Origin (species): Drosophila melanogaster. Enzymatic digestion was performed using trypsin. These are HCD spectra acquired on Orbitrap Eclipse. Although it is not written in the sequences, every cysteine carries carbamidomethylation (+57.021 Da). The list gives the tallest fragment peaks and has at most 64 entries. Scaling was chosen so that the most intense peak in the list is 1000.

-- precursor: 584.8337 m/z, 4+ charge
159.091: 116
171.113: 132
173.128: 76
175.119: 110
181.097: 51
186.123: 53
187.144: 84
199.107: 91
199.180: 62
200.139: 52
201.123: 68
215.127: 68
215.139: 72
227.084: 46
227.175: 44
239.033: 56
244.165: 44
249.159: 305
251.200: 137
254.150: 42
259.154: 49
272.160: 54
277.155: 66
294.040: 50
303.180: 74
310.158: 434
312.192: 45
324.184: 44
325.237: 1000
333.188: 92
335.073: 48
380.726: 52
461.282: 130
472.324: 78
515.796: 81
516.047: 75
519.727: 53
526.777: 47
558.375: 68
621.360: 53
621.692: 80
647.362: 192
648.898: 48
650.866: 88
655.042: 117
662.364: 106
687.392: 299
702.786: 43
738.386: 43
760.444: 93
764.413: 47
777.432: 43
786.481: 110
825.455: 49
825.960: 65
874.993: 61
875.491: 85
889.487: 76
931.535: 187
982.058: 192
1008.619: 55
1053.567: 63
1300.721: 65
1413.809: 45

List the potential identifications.
IYPTLVIRGTGLYELWKTGR 99%

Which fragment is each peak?
159.09	imm. W
175.12	y1
249.16	a2
254.15	int. TGL-H2O
272.16	int. TGL
277.16	b2
312.19	int. PTL
324.18	y5++
333.19	y3
380.73	y6++
461.28	y4
515.80	y18++++
516.05	y18++++ isotope
526.78	y8++
621.36	y16+++
621.69	y16+++ isotope
647.36	y5
655.04	y17+++
687.39	y18+++
760.44	y6
825.46	y14++
825.96	y14++ isotope
874.99	y15++
875.49	y15++ isotope
889.49	y7
931.54	y16++
982.06	y17++